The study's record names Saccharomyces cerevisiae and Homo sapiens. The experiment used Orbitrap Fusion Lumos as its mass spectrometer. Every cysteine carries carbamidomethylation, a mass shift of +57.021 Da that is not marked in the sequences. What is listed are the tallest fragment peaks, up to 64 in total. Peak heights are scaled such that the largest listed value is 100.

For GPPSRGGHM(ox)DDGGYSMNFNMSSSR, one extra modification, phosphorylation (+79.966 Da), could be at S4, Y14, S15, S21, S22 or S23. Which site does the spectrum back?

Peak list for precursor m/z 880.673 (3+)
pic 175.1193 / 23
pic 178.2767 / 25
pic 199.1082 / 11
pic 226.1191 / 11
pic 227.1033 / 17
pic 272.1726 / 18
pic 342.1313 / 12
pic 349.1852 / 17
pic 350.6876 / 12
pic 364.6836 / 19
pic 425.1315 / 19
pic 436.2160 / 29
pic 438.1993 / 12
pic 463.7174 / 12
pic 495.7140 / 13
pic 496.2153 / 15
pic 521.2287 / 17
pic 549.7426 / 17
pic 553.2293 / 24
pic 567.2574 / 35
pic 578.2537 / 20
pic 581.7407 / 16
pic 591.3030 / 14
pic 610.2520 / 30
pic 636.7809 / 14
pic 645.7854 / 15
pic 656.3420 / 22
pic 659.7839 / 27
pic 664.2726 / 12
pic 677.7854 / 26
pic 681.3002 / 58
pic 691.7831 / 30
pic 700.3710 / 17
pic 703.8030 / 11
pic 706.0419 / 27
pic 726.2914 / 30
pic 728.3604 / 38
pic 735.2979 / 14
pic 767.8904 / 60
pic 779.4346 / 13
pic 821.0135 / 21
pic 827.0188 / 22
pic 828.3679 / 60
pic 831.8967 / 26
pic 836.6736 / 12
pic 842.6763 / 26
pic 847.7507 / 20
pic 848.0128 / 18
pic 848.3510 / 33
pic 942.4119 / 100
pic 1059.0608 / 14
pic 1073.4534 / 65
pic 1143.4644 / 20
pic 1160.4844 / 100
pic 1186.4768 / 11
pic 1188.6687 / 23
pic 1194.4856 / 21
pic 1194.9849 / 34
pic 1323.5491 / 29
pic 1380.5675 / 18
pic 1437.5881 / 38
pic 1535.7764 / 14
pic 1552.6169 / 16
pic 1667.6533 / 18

A fit to y11 at 1323.5491, y12 at 1380.5675 and y13 at 1437.5881 is obtained with S4 and not with Y14. S4, not S15, is consistent with y10 at 1160.4844, y11 at 1323.5491 and y13 at 1437.5881. Evidence: y8 at 942.4119, y9 at 1073.4534 and y10 at 1160.4844. Fits S4. Does not fit S21. Assigned site S4: GPPS(ph)RGGHM(ox)DDGGYSMNFNMSSSR.

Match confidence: almost certain
Fragment annotation:
ion	m/z
y10	1160.48
y8	942.41
y9	1073.45
y7	828.37
y6	681.30
b8-H3PO4	728.36
y13	1437.59
y5	567.26
y22-H3PO4++ iso1	1194.98
prec-H3PO4+++ iso1	848.35
b13-H3PO4++	610.25
b14-H3PO4++	691.78
y4	436.22
y11	1323.55
b11-H3PO4++	553.23
y1	175.12
y22-H3PO4++	1194.49
y10-NH3	1143.46
b8-H3PO4++	364.68
y12	1380.57
prec-H3PO4+++	848.01
y15	1667.65
y3	349.19
b12-H3PO4++	581.74
y14	1552.62
b10-H3PO4++ iso1	496.22
b7-H3PO4	591.30
b15-H3PO4++	735.30
b10-H3PO4++	495.71
b9-H3PO4++	438.20
y6-NH3	664.27